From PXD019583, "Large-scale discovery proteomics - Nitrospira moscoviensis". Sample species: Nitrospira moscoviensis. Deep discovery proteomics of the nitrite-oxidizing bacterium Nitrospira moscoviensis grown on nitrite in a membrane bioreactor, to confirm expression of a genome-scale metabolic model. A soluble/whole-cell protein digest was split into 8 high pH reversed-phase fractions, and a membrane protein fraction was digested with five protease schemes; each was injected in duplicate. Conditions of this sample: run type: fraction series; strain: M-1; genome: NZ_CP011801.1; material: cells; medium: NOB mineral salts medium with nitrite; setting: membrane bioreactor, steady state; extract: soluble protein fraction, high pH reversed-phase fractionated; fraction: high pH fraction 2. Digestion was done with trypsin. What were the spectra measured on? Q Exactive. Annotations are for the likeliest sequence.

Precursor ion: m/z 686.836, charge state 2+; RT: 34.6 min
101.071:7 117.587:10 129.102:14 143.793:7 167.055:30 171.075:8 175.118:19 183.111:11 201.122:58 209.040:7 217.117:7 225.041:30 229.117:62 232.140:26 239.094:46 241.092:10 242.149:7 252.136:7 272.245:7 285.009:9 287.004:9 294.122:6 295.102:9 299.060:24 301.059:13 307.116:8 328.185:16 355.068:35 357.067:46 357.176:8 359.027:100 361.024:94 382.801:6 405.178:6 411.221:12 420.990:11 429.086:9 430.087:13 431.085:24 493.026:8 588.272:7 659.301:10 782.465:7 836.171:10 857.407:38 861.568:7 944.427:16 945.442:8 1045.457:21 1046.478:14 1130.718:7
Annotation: 175.118 is y1; 232.140 is y2; 588.272 is y6; 659.301 is y7; 857.407 is y9; 229.117 is b2; 328.185 is b3; 411.221 is b4-H2O; 201.122 is a2; 357.176 is internal SPTA
Peptide: DIVTSPTASGPDGR (high)
Modified residues: none; Formula: C56H93N17O23; Protein match: Hemoglobin-like protein HbN (Modular protein) (Modular protein) (NITMOv2_4131, A0A0K2GHS1); Organism: Nitrospira moscoviensis; Residues the ladder does not order: D1-I2, T4-S5, P6-T7, S9-D12